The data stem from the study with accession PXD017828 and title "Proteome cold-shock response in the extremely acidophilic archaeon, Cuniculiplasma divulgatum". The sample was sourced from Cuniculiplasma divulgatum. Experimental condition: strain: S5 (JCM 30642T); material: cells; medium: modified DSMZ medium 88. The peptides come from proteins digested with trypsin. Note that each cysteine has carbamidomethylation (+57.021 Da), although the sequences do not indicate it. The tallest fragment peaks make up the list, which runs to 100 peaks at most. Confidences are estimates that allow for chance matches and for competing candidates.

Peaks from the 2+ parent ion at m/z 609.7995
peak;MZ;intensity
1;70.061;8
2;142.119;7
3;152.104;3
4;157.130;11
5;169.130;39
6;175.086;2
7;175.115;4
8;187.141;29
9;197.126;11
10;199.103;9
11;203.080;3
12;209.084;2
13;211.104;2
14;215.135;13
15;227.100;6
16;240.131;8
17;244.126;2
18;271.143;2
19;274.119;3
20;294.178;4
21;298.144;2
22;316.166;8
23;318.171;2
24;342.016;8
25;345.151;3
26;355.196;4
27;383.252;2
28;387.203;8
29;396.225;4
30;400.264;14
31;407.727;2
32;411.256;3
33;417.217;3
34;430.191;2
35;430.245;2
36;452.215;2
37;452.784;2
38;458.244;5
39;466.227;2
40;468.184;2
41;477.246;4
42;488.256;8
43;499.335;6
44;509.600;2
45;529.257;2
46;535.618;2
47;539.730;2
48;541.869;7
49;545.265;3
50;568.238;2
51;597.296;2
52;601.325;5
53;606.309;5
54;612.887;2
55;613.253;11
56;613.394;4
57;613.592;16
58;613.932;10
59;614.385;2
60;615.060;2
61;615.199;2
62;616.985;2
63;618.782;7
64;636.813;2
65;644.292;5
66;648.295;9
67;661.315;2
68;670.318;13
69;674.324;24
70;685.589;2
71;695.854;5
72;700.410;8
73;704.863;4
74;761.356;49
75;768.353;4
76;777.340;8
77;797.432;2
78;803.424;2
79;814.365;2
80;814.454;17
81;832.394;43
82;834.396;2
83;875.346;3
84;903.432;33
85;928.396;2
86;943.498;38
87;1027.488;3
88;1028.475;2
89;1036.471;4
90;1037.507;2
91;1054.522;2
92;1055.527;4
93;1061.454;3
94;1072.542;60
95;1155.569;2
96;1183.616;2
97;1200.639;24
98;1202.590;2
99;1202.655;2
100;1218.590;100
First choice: AIMAASGEAQNR
Assignment confidence: almost certain, 99%
PTMs: none
Error: +1.8 ppm
Intensity explained: 35%
Bonds covered: 6 of 11
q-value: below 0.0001
Observed mass: 1217.584 Da
Residues the ladder does not order: A1-M3, G7-E8, Q10-R12
Peaks accounted for:
ion	m/z
int. MAA	274.119
b3	316.166
b4	387.203
y3	417.217
a5	430.245
y9(2+)	452.215
b5	458.244
y4	488.256
b6	545.265
y6	674.324
y7	761.356
y8-H2O	814.365
y8	832.394
y9	903.432
p	1218.590